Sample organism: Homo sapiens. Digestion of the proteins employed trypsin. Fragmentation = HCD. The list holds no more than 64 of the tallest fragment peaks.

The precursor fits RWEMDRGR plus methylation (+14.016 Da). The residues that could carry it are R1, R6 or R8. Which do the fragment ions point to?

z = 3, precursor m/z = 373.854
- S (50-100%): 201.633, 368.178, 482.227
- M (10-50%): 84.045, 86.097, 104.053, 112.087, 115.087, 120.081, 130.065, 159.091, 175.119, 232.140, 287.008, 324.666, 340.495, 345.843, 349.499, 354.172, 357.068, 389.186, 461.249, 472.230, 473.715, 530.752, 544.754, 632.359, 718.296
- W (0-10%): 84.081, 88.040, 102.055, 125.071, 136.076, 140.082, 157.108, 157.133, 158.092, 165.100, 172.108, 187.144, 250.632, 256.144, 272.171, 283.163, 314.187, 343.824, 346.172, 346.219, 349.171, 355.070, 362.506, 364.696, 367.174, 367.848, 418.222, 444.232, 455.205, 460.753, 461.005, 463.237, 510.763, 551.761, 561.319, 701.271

The modification sits at R6, so the peptide is RWEMDR(+14.02)GR. The modification must be on R6, not on R8, to fit y1 at 175.119 and y2 at 232.140. The signal assigned to y3^2 at 201.633, y5^2 at 324.666 and y7^2 at 482.227 is compatible with R6 and not with R1.

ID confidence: very high, 99%
Fragment ions: 175.119 y1; 232.140 y2; 201.633 y3^2; 324.666 y5^2; 389.186 y6^2; 482.227 y7^2; 472.230 b3; 718.296 b5; 157.108 y1-H2O; 158.092 y1-NH3; 250.632 y4-NH3^2; 473.715 y7-NH3^2; 455.205 b3-NH3; 701.271 b5-NH3; 444.232 a3; 367.848 prec-H2O^3; 368.178 prec-NH3^3; 84.045 E-H2O immonium; 88.040 D immonium; 102.055 E immonium; 104.053 M immonium; 112.087 R-NH3 immonium; 159.091 W immonium